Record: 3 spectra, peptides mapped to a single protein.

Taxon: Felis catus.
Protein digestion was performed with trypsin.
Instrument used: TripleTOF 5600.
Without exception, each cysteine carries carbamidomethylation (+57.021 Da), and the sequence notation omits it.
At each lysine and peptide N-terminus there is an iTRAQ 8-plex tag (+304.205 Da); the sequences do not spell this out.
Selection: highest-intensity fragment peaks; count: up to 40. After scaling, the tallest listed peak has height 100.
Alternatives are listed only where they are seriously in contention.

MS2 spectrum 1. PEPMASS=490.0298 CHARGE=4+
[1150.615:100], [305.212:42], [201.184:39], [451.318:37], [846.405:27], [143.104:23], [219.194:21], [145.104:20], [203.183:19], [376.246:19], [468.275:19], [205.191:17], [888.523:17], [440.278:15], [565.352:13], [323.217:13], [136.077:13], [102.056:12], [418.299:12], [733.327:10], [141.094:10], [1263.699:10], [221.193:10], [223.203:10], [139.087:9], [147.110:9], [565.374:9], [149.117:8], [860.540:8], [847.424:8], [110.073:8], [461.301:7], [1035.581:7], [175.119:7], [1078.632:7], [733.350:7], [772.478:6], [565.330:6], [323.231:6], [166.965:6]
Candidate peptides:
  LGRQEFDLENK | 99%
Peak identities:
E immonium 102.06
tag ion 305.21
b1 418.30
y1 451.32
y2 565.35
b5 888.52
b6 1035.58
b7 1150.62
b8 1263.70

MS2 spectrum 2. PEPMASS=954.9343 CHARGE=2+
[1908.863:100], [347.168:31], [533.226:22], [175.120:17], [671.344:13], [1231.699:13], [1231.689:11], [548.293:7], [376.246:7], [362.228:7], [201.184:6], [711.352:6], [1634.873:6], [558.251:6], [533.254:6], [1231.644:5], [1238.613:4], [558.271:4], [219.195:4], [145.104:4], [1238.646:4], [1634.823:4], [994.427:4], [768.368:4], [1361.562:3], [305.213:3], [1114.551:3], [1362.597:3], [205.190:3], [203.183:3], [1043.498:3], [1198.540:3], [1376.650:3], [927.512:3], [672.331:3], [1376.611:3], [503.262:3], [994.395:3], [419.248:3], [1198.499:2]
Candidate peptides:
  GGEYGFGAAFDADGDR | 99%
Peak identities:
y1 175.12
y3 347.17
b1 362.23
b2 419.25
y5 533.23
b3 548.29
b4 711.35
b5 768.37
y10 994.43
b8 1043.50
b9 1114.55
y12 1198.50
y13 1361.56
b11 1376.65

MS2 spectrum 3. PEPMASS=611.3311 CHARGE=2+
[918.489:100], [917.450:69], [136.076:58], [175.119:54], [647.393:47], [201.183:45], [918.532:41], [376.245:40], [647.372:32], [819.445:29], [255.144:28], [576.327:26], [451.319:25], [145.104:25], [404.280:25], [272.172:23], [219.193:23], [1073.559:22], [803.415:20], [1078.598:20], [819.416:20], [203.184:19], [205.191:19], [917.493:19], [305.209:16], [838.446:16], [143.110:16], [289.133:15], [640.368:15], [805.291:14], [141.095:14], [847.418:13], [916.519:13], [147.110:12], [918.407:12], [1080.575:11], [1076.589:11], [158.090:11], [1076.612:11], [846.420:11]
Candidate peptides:
  ATYYIMR | 99%
Peak identities:
Y immonium 136.08
y1-17 158.09
y1 175.12
y2-17 289.13
b1 376.25
b3 640.37
b4 803.42
y6 846.42
b5 916.52

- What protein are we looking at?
  Phosphoglucomutase 5 (PGM5, A0ABI7ZEQ0).

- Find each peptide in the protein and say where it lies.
  LGRQEFDLENK (175-185), GGEYGFGAAFDADGDR (283-298), ATYYIMR (442-448).

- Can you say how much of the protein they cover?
  Sequence coverage: 34/567 residues, 6%.